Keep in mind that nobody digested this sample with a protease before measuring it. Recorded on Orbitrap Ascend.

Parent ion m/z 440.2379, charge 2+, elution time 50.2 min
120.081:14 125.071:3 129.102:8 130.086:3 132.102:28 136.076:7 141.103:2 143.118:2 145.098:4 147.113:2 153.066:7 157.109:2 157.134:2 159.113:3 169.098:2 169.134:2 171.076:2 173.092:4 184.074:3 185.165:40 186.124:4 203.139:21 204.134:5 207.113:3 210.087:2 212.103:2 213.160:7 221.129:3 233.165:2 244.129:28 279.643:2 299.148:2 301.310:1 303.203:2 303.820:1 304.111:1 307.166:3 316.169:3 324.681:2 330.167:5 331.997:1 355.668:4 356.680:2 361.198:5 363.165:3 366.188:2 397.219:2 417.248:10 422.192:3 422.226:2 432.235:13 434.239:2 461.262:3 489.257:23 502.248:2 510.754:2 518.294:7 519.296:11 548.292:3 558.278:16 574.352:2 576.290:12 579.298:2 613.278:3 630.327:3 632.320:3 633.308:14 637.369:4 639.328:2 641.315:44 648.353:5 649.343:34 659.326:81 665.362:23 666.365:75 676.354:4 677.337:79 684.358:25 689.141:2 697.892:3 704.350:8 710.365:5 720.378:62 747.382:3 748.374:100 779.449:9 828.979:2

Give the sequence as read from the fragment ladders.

Neutral precursor mass: 878.461 Da, from m/z 440.2379 at charge 2+.

b series, read from the N-terminus, starting from a proton (1.007):
b(n) 361.198: +360.191 = an unread stretch
b(n) 432.235: +71.037 = A
b(n) 489.257: +57.022 = G
b(n) 576.290: +87.033 = S
b(n) 677.337: +101.047 = T
b(n) 748.374: +71.037 = A
Mass difference, last b ion to MH+ minus H2O: 113.08 = L/I

Together the steps give [360.191]AGSTAL, with each open stretch written as its mass. L stands for leucine or isoleucine, which have the same mass.

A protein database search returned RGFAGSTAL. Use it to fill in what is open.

RGF weighs 360.191, for the gap of 360.191.
Calculated mass 878.461 Da; observed 878.461 Da.

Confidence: secure
Fragment ions:
Imm-F 120.081
y1 132.102
int(TA-CO) 145.098
int(TA) 173.092
y2 203.139
b6-H2O^2+ 279.643
b7-H2O^2+ 330.167
b3 361.198
int(FAGS) 363.165
b4 432.235
a5 461.262
b5 489.257
a6 548.292
b6-H2O 558.278
b6 576.290
a7 649.343
b7-H2O 659.326
b7 677.337
a8 720.378
b8 748.374
Likely also present: VIFTGGVGK (2+, m/z 439.26): y1 147.113, y2 204.134, b2 213.160, y3 303.203, y5 417.248, b5 518.294, y7 665.362